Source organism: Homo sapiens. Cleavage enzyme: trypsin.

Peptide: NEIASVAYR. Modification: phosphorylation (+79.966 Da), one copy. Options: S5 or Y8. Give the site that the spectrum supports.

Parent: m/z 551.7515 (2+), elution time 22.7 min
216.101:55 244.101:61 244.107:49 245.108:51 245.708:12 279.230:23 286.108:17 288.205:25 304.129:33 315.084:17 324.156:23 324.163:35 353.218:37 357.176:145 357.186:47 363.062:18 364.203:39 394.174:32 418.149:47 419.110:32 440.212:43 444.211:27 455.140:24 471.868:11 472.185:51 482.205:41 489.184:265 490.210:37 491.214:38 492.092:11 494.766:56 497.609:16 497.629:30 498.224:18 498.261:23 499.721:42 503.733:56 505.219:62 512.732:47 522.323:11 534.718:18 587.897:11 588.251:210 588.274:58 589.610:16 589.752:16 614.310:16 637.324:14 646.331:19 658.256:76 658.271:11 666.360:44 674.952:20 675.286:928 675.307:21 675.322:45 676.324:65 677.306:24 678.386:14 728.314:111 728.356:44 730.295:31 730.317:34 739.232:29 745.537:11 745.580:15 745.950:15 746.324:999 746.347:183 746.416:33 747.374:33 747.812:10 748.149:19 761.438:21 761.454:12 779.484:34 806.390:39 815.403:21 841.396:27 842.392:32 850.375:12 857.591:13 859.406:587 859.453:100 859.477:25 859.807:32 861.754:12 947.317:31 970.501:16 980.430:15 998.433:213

Y8, not S5, is consistent with y2 at 418.149, y3 at 489.184 and y4 at 588.251. The site is Y8, and the peptide is written NEIASVAY[Phospho]R.

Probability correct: 0.99
Fragment assignments:
m/z 216.101: a2
m/z 357.176: b3
m/z 418.149: y2
m/z 489.184: y3
m/z 498.224: b5-NH3
m/z 588.251: y4
m/z 614.310: b6
m/z 658.256: y5-NH3
m/z 675.286: y5
m/z 728.314: y6-H2O
m/z 746.324: y6
m/z 841.396: y7-H2O
m/z 859.406: y7